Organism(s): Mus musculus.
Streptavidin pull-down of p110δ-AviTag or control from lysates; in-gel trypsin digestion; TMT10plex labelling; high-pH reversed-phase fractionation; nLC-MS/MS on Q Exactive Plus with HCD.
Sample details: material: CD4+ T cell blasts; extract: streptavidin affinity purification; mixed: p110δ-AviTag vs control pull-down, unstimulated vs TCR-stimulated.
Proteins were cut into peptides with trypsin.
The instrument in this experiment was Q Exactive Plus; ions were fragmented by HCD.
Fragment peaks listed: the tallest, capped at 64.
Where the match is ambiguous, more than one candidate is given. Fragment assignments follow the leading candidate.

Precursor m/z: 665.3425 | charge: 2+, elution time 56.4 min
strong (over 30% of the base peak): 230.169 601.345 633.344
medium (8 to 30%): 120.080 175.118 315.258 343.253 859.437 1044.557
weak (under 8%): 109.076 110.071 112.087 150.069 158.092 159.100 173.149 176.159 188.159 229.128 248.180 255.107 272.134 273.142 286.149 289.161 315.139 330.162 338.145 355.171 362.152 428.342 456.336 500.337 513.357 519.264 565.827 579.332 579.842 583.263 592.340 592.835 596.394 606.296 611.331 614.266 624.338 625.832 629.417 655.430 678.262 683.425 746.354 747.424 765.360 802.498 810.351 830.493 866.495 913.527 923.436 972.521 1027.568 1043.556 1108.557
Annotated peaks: Imm-R-NH3 at 112.09; Imm-F at 120.08; y1-NH3+ at 158.09; y1+ at 175.12; tag ion at 230.17; y2-NH3+ at 272.13; y2+ at 289.16; a1+ at 315.26; b1+ at 343.25; a2+ at 428.34; b2+ at 456.34; b3+ at 513.36; y4-CH4SO+ at 519.26; y4+ at 583.26; b4-CH4SO+ at 596.39; y5-CH4SO+ at 606.30; p-CH4SO++ at 633.34; b5-CH4SO+ at 683.43; b5+ at 747.42; y7-CH4SO+ at 810.35; b6-CH4SO+ at 830.49; y8-CH4SO+ at 923.44
Peptide: (tmt)-LLGM(ox)SFM(ox)NR (near certain, 99%)
Modified residues: a TMT 6/10/11-plex tag on the N-terminus, oxidation on M4 and oxidation on M7 | Chemical formula: C54[13C]4H97N14[15N]O16S2 | Calculated mass: 1328.6784 Da | Share of listed intensity explained: 44% | Cleavages seen: 6 of 8 | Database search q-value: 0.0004 | Species: Mus musculus | Observed mass: 1328.670 Da